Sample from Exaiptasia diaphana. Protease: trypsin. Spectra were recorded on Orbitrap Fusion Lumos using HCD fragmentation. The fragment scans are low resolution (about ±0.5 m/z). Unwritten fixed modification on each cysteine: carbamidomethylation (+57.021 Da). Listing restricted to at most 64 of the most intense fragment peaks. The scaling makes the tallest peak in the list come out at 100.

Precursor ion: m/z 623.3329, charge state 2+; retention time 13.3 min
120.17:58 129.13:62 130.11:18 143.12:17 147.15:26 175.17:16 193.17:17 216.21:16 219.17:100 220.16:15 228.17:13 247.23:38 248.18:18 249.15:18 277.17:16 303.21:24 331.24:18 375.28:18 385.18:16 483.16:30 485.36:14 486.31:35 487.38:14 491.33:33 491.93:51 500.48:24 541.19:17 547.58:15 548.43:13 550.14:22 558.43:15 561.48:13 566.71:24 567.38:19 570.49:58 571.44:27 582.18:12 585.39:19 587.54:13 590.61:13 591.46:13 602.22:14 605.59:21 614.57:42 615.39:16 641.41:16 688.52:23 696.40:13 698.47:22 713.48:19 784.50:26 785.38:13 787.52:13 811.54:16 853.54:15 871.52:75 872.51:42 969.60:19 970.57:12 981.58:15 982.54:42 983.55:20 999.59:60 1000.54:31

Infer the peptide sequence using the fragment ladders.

Precursor m/z 623.3329 at 2+ works out to 1244.651 Da neutral mass.

y ladder, starting at 19.018 for water plus a proton, read from the C-terminus:
y1 147.15: +128.13 = K/Q
y2 248.18: +101.03 = T
y3 385.18: +137.00 = H
y4 486.31: +101.13 = T
y5 585.39: +99.08 = V
y6 713.48: +128.09 = K/Q
y7 784.50: +71.02 = A
y8 871.52: +87.02 = S
y9 999.59: +128.07 = K/Q
From the final y ion to the full peptide (MH+): 246.07 = a mass that would fit D + M, or F + V, or M(+15.99) + V

b ladder from the N-terminus, baseline proton = 1.007:
b2 247.23: +246.22 = a mass that would fit D + M, or F + V, or M(+15.99) + V
b3 375.28: +128.05 = K/Q

The steps fix <gap 246.22>(K/Q)SA(K/Q)VTHT(K/Q), where a mass stands for residues that they leave open.

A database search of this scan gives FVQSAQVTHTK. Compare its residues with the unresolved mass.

The gap of 246.22 is FV, calculated 246.137.
Whole peptide: calculated 1244.651 Da, measured 1244.651.

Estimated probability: 0.99
Identified fragments: 147.15 (y1); 248.18 (y2); 385.18 (y3); 486.31 (y4); 585.39 (y5); 713.48 (y6); 784.50 (y7); 871.52 (y8); 999.59 (y9); 500.48 (y9++); 247.23 (b2); 375.28 (b3); 129.13 (y1-H2O); 567.38 (y5-H2O); 696.40 (y6-NH3); 853.54 (y8-H2O); 982.54 (y9-NH3); 219.17 (a2); 981.58 (b9-NH3 or y9-H2O); 614.57 (parent-H2O++); 487.38 (y4 iso1); 785.38 (y7 iso1); 872.51 (y8 iso1); 983.55 (y9-NH3 iso1); 1000.54 (y9 iso1)